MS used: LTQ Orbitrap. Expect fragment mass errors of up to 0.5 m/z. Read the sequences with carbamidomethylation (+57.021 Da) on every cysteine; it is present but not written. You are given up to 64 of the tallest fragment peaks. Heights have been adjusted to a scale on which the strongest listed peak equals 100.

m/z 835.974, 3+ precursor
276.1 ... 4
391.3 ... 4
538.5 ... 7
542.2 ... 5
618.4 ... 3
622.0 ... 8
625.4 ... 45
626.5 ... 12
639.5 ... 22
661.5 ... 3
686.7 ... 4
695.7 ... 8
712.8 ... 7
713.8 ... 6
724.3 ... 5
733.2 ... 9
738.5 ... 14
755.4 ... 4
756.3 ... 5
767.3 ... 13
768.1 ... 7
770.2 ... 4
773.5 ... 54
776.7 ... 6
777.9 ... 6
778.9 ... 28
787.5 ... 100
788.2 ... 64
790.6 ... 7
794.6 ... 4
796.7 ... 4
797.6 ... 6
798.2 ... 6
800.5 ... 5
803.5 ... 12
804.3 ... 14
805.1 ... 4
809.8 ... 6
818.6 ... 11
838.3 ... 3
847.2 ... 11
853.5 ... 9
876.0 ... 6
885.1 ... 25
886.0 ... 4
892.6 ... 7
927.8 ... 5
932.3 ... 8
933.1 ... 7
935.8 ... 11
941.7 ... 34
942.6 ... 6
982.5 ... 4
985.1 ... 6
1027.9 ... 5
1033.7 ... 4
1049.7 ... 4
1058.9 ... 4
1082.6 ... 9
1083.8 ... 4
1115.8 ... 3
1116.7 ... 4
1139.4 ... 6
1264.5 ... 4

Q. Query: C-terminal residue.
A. K (lysine).

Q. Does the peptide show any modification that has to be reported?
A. Modified: yes (phosphorylation on S11).

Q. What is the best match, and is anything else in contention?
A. DLSHPEDCQCS[Phospho]DEDISFDEK [firm]

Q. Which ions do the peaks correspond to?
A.
391.3  y3
538.5  y4
622.0  b10^2
625.4  y5
626.5  y5 iso1
661.5  b6-H2O
712.8  y11^2
738.5  y6
794.6  b7
803.5  parent-H3PO4^3
818.6  b13-H2O^2
853.5  y7
885.1  b14^2
892.6  b15-H3PO4^2
935.8  b16-H3PO4^2
941.7  b15^2
982.5  y8
985.1  b16^2
1082.6  b9
1083.8  b9 iso1
1264.5  y10

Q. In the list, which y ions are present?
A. y3, y4, y5, y6, y7, y8, y10 and y11.

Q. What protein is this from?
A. Protein BCCIP homolog (At2g44510, O64885), residues 35 to 54.

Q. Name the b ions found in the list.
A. b7, b9, b10, b14, b15 and b16.

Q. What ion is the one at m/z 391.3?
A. m/z 391.3: y3, the last 3 residues (DEK), charge 1+.